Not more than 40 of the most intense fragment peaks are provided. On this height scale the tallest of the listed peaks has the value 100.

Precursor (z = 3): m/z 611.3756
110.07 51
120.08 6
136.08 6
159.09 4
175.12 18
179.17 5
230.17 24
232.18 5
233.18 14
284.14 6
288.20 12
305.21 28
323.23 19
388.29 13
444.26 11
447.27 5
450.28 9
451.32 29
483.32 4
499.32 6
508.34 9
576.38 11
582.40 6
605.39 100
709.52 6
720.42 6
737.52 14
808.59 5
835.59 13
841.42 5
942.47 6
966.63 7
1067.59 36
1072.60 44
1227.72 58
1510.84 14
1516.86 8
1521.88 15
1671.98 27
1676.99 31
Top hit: [TMTpro]-K[TMTpro]VEFDPGK[TMTpro] [0.99]
Calculated monoisotopic mass: 1831.1025 Da
Mass error: +1.3 ppm
Matched intensity: 38%
Cleavages seen: 6 of 7
Source protein: Alpha-2-macroglobulin-like protein 1 (LOC103068213, A0A9F5JCC4)
Observed mass: 1831.105 Da
Peak assignments:
110.07 51 ?
120.08 6 Imm-F
136.08 6 ?
159.09 4 ?
175.12 18 ?
179.17 5 ?
230.17 24 ?
232.18 5 ?
233.18 14 ?
284.14 6 ?
288.20 12 ?
305.21 28 whole tag
323.23 19 ?
388.29 13 ?
444.26 11 ?
447.27 5 ?
450.28 9 ?
451.32 29 y1
483.32 4 b3^2+
499.32 6 ?
508.34 9 y2
576.38 11 ?
582.40 6 ?
605.39 100 y3
709.52 6 a1
720.42 6 y4
737.52 14 b1
808.59 5 a2
835.59 13 ?
841.42 5 ?
942.47 6 ?
966.63 7 ?
1067.59 36 ?
1072.60 44 ?
1227.72 58 b5
1510.84 14 ?
1516.86 8 ?
1521.88 15 ?
1671.98 27 ?
1676.99 31 ?

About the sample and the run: The sample analysed here came from Python bivittatus. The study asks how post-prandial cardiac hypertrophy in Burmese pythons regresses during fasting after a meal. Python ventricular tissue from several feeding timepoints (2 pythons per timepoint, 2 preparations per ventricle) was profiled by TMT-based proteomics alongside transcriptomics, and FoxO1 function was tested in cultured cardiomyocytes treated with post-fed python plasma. Sample conditions: material: heart ventricle tissue; mixed: pooled feeding timepoints (TMT multiplex). The protease used was trypsin. Which instrument? Q Exactive HF-X. Fragment m/z values are singly charged equivalents where a charge could be assigned, and as recorded otherwise.